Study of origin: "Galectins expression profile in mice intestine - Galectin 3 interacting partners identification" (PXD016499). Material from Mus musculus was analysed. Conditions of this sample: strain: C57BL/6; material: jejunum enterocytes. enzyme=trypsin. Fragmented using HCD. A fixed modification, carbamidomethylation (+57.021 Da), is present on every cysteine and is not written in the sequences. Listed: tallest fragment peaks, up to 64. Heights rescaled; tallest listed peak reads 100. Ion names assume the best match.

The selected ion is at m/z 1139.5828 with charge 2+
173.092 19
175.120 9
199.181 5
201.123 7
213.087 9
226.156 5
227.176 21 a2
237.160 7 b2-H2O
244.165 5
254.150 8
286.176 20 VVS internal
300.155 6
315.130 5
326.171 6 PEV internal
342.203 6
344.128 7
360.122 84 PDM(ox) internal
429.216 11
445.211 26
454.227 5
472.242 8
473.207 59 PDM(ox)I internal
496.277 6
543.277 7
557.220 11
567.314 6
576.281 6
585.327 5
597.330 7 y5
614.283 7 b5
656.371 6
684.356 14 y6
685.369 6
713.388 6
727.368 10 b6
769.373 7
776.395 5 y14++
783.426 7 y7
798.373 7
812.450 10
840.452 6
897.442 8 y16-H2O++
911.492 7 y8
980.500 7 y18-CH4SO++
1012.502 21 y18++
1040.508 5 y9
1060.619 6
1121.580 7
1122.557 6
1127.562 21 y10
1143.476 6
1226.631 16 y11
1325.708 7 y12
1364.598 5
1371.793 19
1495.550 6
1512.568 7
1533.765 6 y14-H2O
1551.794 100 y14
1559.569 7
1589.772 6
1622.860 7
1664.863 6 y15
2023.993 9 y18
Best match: (ac)-LVPDM(ox)IPEVVSEQVSSYLSK
Posterior probability: 0.80
Neutral mass: 2277.151 Da